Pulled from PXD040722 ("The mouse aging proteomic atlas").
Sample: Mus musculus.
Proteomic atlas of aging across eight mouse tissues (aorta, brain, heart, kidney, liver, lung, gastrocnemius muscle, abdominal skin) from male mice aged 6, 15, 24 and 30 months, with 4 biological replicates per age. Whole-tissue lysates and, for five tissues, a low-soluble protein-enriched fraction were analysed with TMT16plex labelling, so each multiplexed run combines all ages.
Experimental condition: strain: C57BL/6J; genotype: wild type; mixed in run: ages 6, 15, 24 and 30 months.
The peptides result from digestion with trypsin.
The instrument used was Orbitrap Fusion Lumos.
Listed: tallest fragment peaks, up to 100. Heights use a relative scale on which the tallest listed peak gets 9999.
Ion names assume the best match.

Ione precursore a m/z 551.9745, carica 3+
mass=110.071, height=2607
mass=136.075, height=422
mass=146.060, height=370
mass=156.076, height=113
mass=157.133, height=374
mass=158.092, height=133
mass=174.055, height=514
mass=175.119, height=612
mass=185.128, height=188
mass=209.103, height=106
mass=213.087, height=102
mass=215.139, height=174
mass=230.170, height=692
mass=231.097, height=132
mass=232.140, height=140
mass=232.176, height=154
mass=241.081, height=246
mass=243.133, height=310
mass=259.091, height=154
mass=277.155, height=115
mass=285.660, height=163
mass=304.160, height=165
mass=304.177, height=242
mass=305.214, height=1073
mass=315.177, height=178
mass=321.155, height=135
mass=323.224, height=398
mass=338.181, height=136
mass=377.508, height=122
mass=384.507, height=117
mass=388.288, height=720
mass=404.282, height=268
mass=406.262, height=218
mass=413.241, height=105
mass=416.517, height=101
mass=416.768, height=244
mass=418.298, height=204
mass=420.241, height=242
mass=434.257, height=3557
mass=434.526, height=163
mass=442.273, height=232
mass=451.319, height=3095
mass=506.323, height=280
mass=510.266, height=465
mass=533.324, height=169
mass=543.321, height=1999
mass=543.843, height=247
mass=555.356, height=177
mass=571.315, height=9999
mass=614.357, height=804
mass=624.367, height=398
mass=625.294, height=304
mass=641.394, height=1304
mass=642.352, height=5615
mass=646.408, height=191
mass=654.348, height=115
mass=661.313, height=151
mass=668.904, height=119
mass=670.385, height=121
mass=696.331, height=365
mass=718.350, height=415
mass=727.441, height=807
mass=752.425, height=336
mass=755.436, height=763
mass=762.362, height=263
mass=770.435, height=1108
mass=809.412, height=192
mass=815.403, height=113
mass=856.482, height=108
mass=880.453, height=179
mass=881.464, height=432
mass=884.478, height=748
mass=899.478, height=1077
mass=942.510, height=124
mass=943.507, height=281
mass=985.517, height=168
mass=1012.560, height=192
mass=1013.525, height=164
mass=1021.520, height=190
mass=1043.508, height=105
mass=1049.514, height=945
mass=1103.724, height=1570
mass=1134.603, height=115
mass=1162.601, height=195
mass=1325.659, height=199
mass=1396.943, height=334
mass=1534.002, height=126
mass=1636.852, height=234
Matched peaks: 110.071 -> H immonium | 157.133 -> internal AI-CO | 185.128 -> internal AI | 209.103 -> internal HA | 215.139 -> internal IE-CO | 231.097 -> internal EE-CO | 241.081 -> internal EE-H2O | 243.133 -> internal IE | 259.091 -> internal EE | 277.155 -> b2-H2O 2+ | 305.214 -> intact tag | 406.262 -> a1 | 434.257 -> b1 | 451.319 -> y1 | 543.321 -> a2 | 571.315 -> b2 | 614.357 -> a3 | 624.367 -> y2-NH3 | 641.394 -> y2 | 642.352 -> b3 | 727.441 -> a4 | 752.425 -> y3-H2O | 755.436 -> b4 | 770.435 -> y3 | 856.482 -> a5 | 881.464 -> y4-H2O | 884.478 -> b5 | 899.478 -> y4 | 1012.560 -> y5 | 1013.525 -> b6
Match: (tmtpro)-EHAIEEW(kyn)K(tmtpro)
Certainty: strong, 90%
Modified residues: a TMTpro tag on the N-terminus, oxidation to kynurenine on W7 and a TMTpro tag on K8 | Molecular formula: C62[13C]14H118N14[15N]4O22 | Precursor mass error: -0.1 ppm | Bond coverage: 7 of 7 | From protein: Mitogen-activated protein kinase 9 (Mapk9, Q9WTU6) | Protein positions: 346-353 | Protein's organism: Mus musculus | Order not shown by the fragments: none